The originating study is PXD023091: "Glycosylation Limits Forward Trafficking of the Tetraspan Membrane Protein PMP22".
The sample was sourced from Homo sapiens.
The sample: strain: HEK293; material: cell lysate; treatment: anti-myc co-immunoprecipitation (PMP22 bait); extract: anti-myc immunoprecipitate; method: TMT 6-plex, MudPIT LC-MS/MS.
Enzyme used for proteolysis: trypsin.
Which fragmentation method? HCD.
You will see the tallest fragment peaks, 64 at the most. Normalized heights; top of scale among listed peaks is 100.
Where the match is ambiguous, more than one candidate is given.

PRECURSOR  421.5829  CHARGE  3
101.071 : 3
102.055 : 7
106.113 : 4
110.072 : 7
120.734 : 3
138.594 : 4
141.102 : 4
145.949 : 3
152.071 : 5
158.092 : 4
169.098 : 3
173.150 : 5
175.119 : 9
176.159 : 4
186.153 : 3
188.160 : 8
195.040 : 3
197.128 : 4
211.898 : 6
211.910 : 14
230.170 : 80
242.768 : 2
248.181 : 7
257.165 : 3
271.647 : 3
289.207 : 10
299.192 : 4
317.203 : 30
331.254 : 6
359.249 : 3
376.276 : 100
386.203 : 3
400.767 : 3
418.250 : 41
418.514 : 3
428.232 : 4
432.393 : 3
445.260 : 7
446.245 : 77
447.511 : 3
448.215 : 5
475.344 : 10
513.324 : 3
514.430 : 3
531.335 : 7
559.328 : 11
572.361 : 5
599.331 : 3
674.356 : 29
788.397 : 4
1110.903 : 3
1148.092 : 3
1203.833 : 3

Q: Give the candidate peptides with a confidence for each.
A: (+229.16)-SEIDNVK(+229.16)
Chance of being right: 99%

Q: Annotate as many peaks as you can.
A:
102.055: imm. E
230.170: intact tag
289.207: a1+
317.203: b1+
359.249: y1-NH3+
376.276: y1+
418.250: a2+
428.232: b2-H2O+
446.245: b2+
475.344: y2+
531.335: a3+
559.328: b3+
572.361: y3-NH3+
674.356: b4+
788.397: b5+

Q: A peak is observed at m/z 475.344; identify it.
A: Identity of m/z 475.344: y2+ - the last 2 residues (VK), charge 1+.

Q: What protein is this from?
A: Keratin, type II cytoskeletal 1 (KRT1, P04264), residues 410 to 416.